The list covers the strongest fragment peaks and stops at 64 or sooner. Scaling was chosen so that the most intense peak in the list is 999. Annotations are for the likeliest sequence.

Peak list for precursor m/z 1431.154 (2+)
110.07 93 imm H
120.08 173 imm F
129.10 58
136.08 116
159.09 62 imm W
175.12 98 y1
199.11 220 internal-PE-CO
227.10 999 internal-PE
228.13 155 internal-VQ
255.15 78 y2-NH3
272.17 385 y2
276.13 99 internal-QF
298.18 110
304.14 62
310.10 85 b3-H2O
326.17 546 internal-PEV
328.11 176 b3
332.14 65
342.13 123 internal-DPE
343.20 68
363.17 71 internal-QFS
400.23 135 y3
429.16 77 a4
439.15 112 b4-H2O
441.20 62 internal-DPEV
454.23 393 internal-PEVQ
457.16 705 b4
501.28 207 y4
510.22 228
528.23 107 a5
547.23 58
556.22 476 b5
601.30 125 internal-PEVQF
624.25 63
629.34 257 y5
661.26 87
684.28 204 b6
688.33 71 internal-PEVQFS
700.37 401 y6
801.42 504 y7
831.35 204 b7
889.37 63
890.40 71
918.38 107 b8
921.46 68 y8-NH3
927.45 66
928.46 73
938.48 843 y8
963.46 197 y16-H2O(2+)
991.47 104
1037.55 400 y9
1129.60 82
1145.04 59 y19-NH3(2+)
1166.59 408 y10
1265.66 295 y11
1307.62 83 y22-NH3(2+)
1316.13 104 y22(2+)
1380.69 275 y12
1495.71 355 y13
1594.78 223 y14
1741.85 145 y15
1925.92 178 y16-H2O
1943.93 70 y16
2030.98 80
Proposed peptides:
- DDPEVQFSW[Oxidation]FVDDVEVHTAQTQPR (0.90)
PTMs: oxidation on W9; Formula: C126H181N33O44; Monoisotopic mass: 2860.2940 Da; Explained intensity: 89%; Bond coverage: 22 of 23; Precursor neutral mass: 2860.293 Da; Order not shown by the fragments: none

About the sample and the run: Organism(s): Drosophila melanogaster. Cleaved with trypsin. For these measurements the instrument was Q Exactive and fragmentation was done by HCD.